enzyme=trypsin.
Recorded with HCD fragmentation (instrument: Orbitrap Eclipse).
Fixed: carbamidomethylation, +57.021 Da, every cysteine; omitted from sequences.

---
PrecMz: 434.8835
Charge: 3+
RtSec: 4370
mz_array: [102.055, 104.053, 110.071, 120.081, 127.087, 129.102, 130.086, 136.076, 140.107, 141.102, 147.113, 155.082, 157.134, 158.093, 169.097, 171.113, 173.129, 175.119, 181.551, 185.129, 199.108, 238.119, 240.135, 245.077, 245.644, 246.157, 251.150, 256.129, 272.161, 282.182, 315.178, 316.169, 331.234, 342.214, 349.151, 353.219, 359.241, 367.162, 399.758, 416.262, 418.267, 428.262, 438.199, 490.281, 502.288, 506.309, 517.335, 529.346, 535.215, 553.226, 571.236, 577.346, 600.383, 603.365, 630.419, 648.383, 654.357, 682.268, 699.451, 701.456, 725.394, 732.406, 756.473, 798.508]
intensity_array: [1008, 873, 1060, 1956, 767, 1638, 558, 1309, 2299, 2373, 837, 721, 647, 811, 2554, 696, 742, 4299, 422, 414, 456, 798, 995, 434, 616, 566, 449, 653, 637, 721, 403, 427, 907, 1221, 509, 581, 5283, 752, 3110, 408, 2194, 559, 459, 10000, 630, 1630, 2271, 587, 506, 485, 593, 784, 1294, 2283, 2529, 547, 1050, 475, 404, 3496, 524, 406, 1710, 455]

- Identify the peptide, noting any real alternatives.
  GPTEADELMK[+56.0262]R (90%)

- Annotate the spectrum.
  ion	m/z
y1	175.119
y2	359.241
y3	490.281
y3 2+	245.644
y4	603.365
y5	732.406
b2	155.082
b3	256.129
b6	571.236
y1-NH3	158.093
y2-NH3	342.214
b3-H2O	238.119
b4-H2O	367.162
b5-H2O	438.199
b6-H2O	553.226
b7-H2O	682.268
a2	127.087
imm. E	102.055
imm. M	104.053

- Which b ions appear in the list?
  b2, b3 and b6.

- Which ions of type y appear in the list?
  y1, y2, y3, y4 and y5.

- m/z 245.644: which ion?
  m/z 245.644 is assigned as y3 2+, that is, the last 3 residues (MKR), charge 2+.